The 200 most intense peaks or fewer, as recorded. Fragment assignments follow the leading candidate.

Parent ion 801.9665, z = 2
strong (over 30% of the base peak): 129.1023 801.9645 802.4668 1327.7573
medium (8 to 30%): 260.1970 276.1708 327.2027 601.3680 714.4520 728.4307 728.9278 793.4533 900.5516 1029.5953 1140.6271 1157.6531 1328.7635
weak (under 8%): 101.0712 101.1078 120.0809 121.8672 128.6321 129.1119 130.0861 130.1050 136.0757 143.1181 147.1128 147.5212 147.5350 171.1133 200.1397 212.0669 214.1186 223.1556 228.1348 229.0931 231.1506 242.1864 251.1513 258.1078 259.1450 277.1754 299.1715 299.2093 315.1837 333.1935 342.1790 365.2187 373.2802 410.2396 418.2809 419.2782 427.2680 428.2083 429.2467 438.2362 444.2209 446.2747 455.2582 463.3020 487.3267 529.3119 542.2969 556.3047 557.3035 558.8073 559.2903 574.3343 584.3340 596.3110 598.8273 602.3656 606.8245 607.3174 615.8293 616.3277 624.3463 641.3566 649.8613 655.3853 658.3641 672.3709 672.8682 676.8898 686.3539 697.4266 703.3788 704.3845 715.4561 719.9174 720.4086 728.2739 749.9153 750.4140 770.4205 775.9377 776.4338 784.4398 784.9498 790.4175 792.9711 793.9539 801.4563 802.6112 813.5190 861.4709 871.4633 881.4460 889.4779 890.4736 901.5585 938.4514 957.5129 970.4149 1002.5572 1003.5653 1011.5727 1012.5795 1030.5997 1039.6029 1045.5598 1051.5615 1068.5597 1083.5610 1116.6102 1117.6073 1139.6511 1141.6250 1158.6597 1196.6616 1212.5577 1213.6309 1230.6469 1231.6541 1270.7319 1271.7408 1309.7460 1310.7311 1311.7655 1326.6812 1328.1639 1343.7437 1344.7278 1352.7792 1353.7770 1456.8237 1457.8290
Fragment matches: y1 +K at 147.1128, y2 +L at 260.1970, y3 +L at 373.2802, y4 +N at 487.3267, y5 +N at 601.3680, y6 +I at 714.4520, y7 +V at 813.5190, y8 +S at 900.5516, y9 +E at 1029.5953, y10 +Q at 1157.6531, y11 +L at 1270.7319, y12 +G at 1327.7573, y13(2+) +K at 728.4307, b2 +FK at 276.1708, b3 +G at 333.1935, b4 +L at 446.2747, b5 +Q at 574.3343, b6 +E at 703.3788, b7 +S at 790.4175, b8 +V at 889.4779, b9 +I at 1002.5572, b10 +N at 1116.6102, b10(2+) at 558.8073, b11 +N at 1230.6469, b11(2+) at 615.8293, b12 +L at 1343.7437, b12(2+) at 672.3709, b13 +L at 1456.8237, y1-H2O at 129.1023, y1-NH3 at 130.0861, y2-H2O at 242.1864, y6-NH3 at 697.4266, y10-H2O at 1139.6511, y10-NH3 at 1140.6271, y12-H2O at 1309.7460, y12-NH3 at 1310.7311, b2-NH3 at 259.1450, b3-H2O at 315.1837, b4-NH3 at 429.2467, b5-NH3 at 557.3035, b6-NH3 at 686.3539, b8-H2O at 871.4633, b11-NH3 at 1213.6309, b11-H2O(2+) at 606.8245, b11-NH3(2+) at 607.3174, a4 at 418.2809, prec-NH3(2+) at 793.4533, prec(2+) at 801.9645, int(GL-CO) at 143.1181, int(GL) at 171.1133, int(IN-CO) at 200.1397, int(IN) at 228.1348, int(NN) at 229.0931, int(QE) at 258.1078, int(GLQ) at 299.1715, int(KGL) at 299.2093, int(VIN) at 327.2027, int(INN) at 342.1790, int(KGLQ) at 427.2680, int(INNL) at 455.2582, imm. Q at 101.0712, imm. K at 101.1078, imm. F at 120.0809, y1-H2O+i at 130.1050, b2+i at 277.1754, y5+i at 602.3656, b11(2+)+i at 616.3277, b12(2+)+i at 672.8682, b6+i at 704.3845, y6+i at 715.4561, y13(2+)+i at 728.9278, prec-NH3(2+)+i at 793.9539, prec(2+)+i at 802.4668, b8+i at 890.4736, y8+i at 901.5585, b9+i at 1003.5653, y9+i at 1030.5997, b10+i at 1117.6073, y10-NH3+i at 1141.6250, y10+i at 1158.6597, b11+i at 1231.6541, y11+i at 1271.7408, y12+i at 1328.7635, b13+i at 1457.8290
Plausible peptides:
* FKGLQESVINNLLK, firm
Modifications: none; Elemental formula: C73H123N19O21; Monoisotopic mass: 1601.9141 Da; Mass error: +2.7 ppm; Explained intensity: 85%; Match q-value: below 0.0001; From protein: DNA helicase RecQ (Celly_0030, F0RFC3); Protein positions: 21-34; Protein's organism: Cellulophaga lytica; Measured neutral mass: 1601.918 Da

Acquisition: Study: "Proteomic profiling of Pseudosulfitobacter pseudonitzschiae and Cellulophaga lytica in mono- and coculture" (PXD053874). The study covers Cellulophaga lytica and Pseudosulfitobacter pseudonitzschiae. Conditions of this sample: material: cells from agar colonies; medium: RMAR agar (1.2% agar). Digestion was done with trypsin. How were the spectra acquired? On Orbitrap Exploris 480, using HCD.